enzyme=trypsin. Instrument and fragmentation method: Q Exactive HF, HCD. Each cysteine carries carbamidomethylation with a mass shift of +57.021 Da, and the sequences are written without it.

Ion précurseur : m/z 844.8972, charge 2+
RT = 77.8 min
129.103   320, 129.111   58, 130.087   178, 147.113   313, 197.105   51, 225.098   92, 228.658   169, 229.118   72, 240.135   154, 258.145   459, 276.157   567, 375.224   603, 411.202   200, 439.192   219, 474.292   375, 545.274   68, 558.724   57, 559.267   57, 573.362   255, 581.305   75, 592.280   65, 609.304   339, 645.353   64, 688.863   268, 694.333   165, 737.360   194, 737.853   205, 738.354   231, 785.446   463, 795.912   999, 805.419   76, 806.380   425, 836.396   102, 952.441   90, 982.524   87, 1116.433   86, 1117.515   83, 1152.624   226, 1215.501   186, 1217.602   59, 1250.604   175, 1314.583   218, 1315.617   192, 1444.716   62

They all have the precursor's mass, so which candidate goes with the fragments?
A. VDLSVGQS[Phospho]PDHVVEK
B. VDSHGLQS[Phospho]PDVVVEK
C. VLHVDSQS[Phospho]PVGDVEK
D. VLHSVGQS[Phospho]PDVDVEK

Pick B, VDSHGLQS[Phospho]PDVVVEK.

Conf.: 0.99
Assigned peaks:
147.113 → y1
276.157 → y2
375.224 → y3
474.292 → y4
573.362 → y5
785.446 → y7
952.441 → y8
1250.604 → y11
694.333 → y12²⁺
737.853 → y13²⁺
439.192 → b4
609.304 → b6
737.360 → b7
1116.433 → b10
558.724 → b10²⁺
1215.501 → b11
1314.583 → b12
129.103 → y1-H2O
130.087 → y1-NH3
258.145 → y2-H2O
982.524 → y9-H3PO4
1152.624 → y11-H3PO4
645.353 → y12-H3PO4²⁺
688.863 → y13-H3PO4²⁺
806.380 → b8-H3PO4
559.267 → b11-H3PO4²⁺
1444.716 → b14-H3PO4
411.202 → a4
581.305 → a6
795.912 → parent-H3PO4²⁺
836.396 → parent-NH3²⁺
197.105 → internal-SH-CO
225.098 → internal-SH
229.118 → internal-VE
738.354 → y13²⁺ 13C